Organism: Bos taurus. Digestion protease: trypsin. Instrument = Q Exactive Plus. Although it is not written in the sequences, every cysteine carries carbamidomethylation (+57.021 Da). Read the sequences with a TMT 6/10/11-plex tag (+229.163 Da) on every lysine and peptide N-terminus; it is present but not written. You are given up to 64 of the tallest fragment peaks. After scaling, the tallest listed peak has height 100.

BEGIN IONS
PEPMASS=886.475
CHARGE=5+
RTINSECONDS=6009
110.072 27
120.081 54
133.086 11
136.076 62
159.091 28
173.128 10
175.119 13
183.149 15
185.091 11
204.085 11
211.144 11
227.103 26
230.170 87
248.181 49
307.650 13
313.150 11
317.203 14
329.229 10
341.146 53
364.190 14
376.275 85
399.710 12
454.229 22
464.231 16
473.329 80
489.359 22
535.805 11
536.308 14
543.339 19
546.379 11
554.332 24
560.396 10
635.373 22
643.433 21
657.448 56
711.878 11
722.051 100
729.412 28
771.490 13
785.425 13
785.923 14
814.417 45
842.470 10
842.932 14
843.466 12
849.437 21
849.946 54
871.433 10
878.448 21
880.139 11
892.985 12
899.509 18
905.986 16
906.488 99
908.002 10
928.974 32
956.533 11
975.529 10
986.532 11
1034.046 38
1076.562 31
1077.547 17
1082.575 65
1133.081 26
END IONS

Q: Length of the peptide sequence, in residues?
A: Its length is 31 residues.

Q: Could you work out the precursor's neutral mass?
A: Neutral mass = 5 × (m/z − 1.00728) = 4427.339 Da.

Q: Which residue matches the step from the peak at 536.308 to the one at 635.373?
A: The two peaks differ by 99.065; this matches valine (V), residue mass 99.068.

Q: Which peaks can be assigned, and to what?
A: 376.28 y1, 536.31 y2, 635.37 y3, 554.33 y5^2, 711.88 y8^2, 785.43 y9^2, 842.93 y10^2, 878.45 y11^2, 928.97 y12^2, 1034.05 y14^2, 1082.58 y15^2, 722.05 y15^3, 317.20 b1, 307.65 b3^2, 364.19 b4^2, 399.71 b5^2, 464.23 b6^2, 814.42 b10^2, 849.95 b11^2, 906.49 b12^2, 1076.56 b15^2, 183.15 int. IP-CO, 211.14 int. IP, 227.10 int. PE, 341.15 int. PEN, 454.23 int. IPEN, 110.07 imm. H, 120.08 imm. F, 230.17 tag ion, 785.92 y9^2 M+1

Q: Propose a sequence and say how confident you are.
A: SHCIAEVEKDAIPENLPPLTADFAEDKDVCK
Estimated probability: 0.99
Other candidates: none close

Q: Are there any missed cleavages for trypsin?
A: Uncut after K9 and K27; total 2.